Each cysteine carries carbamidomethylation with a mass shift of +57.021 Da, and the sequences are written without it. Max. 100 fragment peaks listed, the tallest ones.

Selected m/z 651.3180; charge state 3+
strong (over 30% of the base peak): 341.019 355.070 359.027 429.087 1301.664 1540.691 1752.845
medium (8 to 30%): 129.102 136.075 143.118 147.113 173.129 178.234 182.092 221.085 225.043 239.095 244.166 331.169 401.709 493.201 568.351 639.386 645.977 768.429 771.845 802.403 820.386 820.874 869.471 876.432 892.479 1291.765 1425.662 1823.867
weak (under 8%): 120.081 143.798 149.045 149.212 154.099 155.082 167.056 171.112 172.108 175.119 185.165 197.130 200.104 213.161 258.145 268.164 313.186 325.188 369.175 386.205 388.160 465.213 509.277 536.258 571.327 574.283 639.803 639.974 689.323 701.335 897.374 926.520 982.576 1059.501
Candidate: QAIVDFMRDPSSAMQQK (very high)
Error: +1.5 ppm
Intensity explained: 28%
Order not fixed by the main ion series: R8-D9, P10-Q16
Peak assignments: 120.081 F immonium, 129.102 y1-H2O, 147.113 y1, 172.108 a2, 182.092 b2-H2O, 200.104 b2, 258.145 y2-NH3, 313.186 b3, 386.205 y3-NH3, 509.277 b5-H2O, 574.283 y10++, 639.803 y11++, 701.335 b13-NH3++, 820.386 y14++, 876.432 y8, 1059.501 b9-NH3, 1425.662 y12, 1540.691 y13, 1752.845 y15, 1823.867 y16

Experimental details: Organisms in this study: Spodoptera frugiperda and Trichoplusia ni. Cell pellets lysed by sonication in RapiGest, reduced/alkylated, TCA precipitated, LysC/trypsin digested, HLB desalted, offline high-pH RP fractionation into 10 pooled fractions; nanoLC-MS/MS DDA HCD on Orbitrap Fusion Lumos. Sample details: strain: High Five; material: cells; extract: tryptic peptides, high pH reversed-phase prefractionated; method: MaxQuant Andromeda peak list, HCD FTMS. Protease: trypsin. The peak lists were processed by MaxQuant, which moves fragments of known charge to their 1+ m/z.